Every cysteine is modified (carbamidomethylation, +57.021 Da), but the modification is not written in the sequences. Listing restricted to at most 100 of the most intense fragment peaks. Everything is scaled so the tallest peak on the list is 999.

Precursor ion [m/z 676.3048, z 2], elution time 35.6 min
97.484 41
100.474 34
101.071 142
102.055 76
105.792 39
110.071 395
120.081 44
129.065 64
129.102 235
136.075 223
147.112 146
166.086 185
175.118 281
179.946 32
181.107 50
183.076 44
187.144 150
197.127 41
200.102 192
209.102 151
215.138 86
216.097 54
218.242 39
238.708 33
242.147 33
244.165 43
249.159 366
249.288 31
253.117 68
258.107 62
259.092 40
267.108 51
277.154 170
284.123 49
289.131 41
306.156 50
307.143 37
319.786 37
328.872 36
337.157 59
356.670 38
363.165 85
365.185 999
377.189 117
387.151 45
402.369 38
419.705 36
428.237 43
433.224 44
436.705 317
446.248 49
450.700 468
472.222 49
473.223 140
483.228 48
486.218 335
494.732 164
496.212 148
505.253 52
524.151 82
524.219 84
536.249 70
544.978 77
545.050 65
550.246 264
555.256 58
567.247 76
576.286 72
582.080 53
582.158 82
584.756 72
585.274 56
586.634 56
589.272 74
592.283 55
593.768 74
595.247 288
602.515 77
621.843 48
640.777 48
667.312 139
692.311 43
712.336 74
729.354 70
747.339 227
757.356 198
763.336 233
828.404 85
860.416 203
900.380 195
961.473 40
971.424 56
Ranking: {"AGEEHAPAHAQSF": "99%"}
Mods: none | Formula: C58H82N18O20 | Monoisotopic mass: 1350.5953 Da | Precursor error: -0.2 ppm | Cleavages seen: 11 of 12 | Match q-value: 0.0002 | Source protein: Protein Hook homolog 2 (Hook2, Q7TMK6) | Observed mass: 1350.595 Da | Specificity: one end was not made by the enzyme | Stretches of unproven order: P7-A8
Annotation:
a2+ 101.071
E immonium 102.055
H immonium 110.071
F immonium 120.081
b2+ 129.065
y1+ 166.086
y2+ 253.117
b3+ 258.107
int. HAP 306.156
y3-H2O+ 363.165
int. HAPA 377.189
b4+ 387.151
b9++ 450.700
y9++ 483.228
b10++ 486.218
int. PAHAQ 505.253
b11++ 550.246
a6+ 567.247
b12-H2O++ 584.756
y5+ 589.272
int. PAHAQS 592.283
b12++ 593.768
b6+ 595.247
y12++ 640.777
y7+ 757.356
b8+ 763.336
y8+ 828.404
b9+ 900.380
b10+ 971.424

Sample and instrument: The sample comes from Mus musculus. Sample details: strain: Pkd1 flox/flox; Pax8rtTA; TetOCre; material: primary kidney cell culture; extract: anti-Anks3 immunoprecipitate, 75 kDa gel band. Peptides were produced with trypsin as the protease. MS used: Q Exactive Plus.